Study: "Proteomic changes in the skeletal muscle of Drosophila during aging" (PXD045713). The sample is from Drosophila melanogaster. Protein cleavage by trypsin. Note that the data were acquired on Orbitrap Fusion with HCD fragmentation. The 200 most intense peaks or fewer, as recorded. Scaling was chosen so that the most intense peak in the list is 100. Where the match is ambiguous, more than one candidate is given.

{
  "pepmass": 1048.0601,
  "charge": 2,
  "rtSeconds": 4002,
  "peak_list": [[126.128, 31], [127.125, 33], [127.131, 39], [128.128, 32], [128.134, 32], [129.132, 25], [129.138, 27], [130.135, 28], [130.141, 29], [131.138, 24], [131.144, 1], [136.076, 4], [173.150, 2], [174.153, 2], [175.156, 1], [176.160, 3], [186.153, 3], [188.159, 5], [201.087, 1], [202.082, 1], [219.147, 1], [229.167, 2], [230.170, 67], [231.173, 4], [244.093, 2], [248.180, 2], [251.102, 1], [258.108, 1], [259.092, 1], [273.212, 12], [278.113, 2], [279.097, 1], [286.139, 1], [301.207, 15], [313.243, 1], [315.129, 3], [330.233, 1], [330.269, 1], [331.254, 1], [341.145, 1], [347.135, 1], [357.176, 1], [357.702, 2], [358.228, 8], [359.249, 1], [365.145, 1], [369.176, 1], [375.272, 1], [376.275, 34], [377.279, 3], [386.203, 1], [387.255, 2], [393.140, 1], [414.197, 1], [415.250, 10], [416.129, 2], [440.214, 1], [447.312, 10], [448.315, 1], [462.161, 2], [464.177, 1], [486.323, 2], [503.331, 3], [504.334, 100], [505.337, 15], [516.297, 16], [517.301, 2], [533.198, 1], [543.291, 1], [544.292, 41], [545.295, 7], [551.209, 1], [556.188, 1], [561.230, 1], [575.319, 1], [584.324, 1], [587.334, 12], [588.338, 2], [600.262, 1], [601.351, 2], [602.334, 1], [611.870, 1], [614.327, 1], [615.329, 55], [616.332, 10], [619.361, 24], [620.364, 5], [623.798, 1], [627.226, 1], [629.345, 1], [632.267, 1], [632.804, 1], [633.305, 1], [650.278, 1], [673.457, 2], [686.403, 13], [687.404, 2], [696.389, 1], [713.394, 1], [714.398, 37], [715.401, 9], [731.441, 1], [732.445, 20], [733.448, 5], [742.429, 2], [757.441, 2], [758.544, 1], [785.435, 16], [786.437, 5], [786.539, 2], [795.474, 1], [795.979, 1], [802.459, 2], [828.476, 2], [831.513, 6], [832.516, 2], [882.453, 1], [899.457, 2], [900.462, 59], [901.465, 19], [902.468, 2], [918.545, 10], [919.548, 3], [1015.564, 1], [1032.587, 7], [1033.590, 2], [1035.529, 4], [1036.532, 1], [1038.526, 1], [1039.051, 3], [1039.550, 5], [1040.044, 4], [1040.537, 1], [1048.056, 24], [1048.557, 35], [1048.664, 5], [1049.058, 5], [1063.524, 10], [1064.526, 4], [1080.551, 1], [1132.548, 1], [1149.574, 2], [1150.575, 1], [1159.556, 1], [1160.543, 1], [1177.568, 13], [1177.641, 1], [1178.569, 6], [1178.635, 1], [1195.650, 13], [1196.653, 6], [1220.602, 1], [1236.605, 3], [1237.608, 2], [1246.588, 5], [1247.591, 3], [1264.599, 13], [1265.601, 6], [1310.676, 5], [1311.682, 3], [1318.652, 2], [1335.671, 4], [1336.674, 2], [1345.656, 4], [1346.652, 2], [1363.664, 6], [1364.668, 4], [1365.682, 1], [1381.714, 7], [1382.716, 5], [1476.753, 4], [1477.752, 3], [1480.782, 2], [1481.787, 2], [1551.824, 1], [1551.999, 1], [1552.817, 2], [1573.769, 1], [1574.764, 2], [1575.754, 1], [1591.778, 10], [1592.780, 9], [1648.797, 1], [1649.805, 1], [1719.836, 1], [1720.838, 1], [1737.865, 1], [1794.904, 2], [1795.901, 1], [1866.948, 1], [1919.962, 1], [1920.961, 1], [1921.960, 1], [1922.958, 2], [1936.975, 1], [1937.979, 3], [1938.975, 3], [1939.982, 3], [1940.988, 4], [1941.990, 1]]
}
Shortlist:
  (tmt)-AGGEAVADYNSVIDGAK(tmt) (prob. 99%)
PTMs: a TMT 6/10/11-plex tag on the N-terminus and a TMT 6/10/11-plex tag on K17; Elemental formula: C85[13C]8H149N21[15N]2O31; Monoisotopic mass: 2094.0999 Da; Mass error: +2.7 ppm; Cleavages seen: 16 of 16; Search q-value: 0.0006; From protein: Peroxisomal multifunctional enzyme type 2 (Mfe2, Q9VXJ0); Protein positions: 68-84; Residues the ladder does not order: none
Peak labels:
376.275,y1
447.312,y2
504.334,y3
619.361,y4
732.445,y5
831.513,y6
918.545,y7
1032.587,y8
1195.650,y9
1310.676,y10
1381.714,y11
1480.782,y12
1551.824,y13
1794.904,y16
301.207,b1
358.228,b2
415.250,b3
544.292,b4
615.329,b5
714.398,b6
785.435,b7
900.462,b8
1063.524,b9
1177.568,b10
1264.599,b11
1363.664,b12
1476.753,b13
1591.778,b14
1648.797,b15
1719.836,b16
359.249,y1-NH3
486.323,y3-H2O
601.351,y4-H2O
602.334,y4-NH3
1015.564,y8-NH3
1177.641,y9-H2O
696.389,b6-H2O
882.453,b8-H2O
1159.556,b10-H2O
1160.543,b10-NH3
1246.588,b11-H2O
1345.656,b12-H2O
1573.769,b14-H2O
1574.764,b14-NH3
273.212,a1
330.233,a2
387.255,a3
516.297,a4
587.334,a5
686.403,a6
757.441,a7
1035.529,a9
1149.574,a10
1236.605,a11
1335.671,a12
1039.051,p-H2O²⁺
1039.550,p-NH3²⁺
1048.056,p²⁺
201.087,int EA
202.082,int NS
244.093,int GGE
251.102,int DY-CO
258.108,int GEA
278.113,int YN
279.097,int DY
286.139,int VAD
315.129,int GGEA
347.135,int YNS-H2O
357.176,int GEAV
365.145,int YNS
393.140,int DYN
464.177,int ADYN
136.076,Imm-Y
230.170,cleaved tag
126.128,reporter ion
127.125,reporter ion
127.131,reporter ion
128.128,reporter ion
128.134,reporter ion
129.132,reporter ion
129.138,reporter ion
130.135,reporter ion
130.141,reporter ion
131.138,reporter ion
131.144,reporter ion
231.173,cleaved tag 13C
377.279,y1 13C
448.315,y2 13C
505.337,y3 13C
517.301,a4 13C
545.295,b4 13C
588.338,a5 13C
616.332,b5 13C
620.364,y4 13C
687.404,a6 13C
715.401,b6 13C
733.448,y5 13C
786.437,b7 13C
832.516,y6 13C
901.465,b8 13C
902.468,b8 13C2
919.548,y7 13C
1033.590,y8 13C
1036.532,a9 13C
1040.044,p-NH3²⁺ 13C
1040.537,p-NH3²⁺ 13C2
1048.557,p²⁺ 13C
1049.058,p²⁺ 13C2
1064.526,b9 13C
1150.575,a10 13C
1178.569,b10 13C
1178.635,y9-H2O 13C
1196.653,y9 13C
1237.608,a11 13C
1247.591,b11-H2O 13C
1265.601,b11 13C
1311.682,y10 13C
1336.674,a12 13C
1346.652,b12-H2O 13C
1364.668,b12 13C
1365.682,b12 13C2
1382.716,y11 13C
1477.752,b13 13C
1481.787,y12 13C
1552.817,y13 13C
1575.754,b14-NH3 13C
1592.780,b14 13C
1649.805,b15 13C
1720.838,b16 13C
1795.901,y16 13C